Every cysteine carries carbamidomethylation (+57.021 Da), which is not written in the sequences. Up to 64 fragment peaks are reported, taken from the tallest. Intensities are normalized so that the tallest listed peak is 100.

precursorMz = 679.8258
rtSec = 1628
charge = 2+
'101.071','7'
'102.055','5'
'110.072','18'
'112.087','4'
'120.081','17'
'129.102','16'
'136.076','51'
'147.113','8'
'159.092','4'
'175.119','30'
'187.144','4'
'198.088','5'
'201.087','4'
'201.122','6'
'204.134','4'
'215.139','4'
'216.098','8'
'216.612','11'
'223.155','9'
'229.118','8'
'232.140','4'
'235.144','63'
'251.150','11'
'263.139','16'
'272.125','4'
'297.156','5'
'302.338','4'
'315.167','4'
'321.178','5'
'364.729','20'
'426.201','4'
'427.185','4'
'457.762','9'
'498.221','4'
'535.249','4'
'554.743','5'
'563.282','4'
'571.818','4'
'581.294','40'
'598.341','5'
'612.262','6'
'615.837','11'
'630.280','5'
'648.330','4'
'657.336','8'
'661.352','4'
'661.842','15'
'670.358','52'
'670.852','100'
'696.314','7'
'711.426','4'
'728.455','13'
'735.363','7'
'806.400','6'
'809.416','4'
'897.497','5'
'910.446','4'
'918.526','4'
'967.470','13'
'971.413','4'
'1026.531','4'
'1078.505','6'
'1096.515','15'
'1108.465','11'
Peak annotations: 102.06 imm. E; 129.10 y1-H2O+; 136.08 imm. Y; 147.11 y1+; 235.14 a2+; 263.14 b2+; 321.18 y3+; 563.28 y5-H2O+; 581.29 y5+; 696.31 y6+; 809.42 y7+; 910.45 y8+; 967.47 y9+; 1078.51 y10-H2O+; 1096.52 y10+
Proposed peptides:
1. YVEGTLDPYSSK: 0.99
Formula: C61H91N13O22
Calculated monoisotopic mass: 1357.6402 Da
Explained intensity: 34%
Bond coverage: 8 of 11
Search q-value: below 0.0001
Observed mass: 1357.637 Da
Residues the ladder does not order: Y1-V2, P8-Y9
Looks chimeric with: SSTEFASISTDGR/2 at m/z 679.32, with 175.12 y1+; 232.14 y2+; 535.25 y5+; 648.33 y6+; 735.36 y7+; 806.40 y8+

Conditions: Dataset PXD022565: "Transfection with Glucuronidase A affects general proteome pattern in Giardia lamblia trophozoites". Organism(s): Giardia duodenalis assemblage B. Experimental condition: strain: WBC6; material: trophozoites; genotype: wild type (untransfected); medium: modified TYI-S-33. Cleaved with trypsin. Recorded with HCD fragmentation (instrument: Q Exactive HF).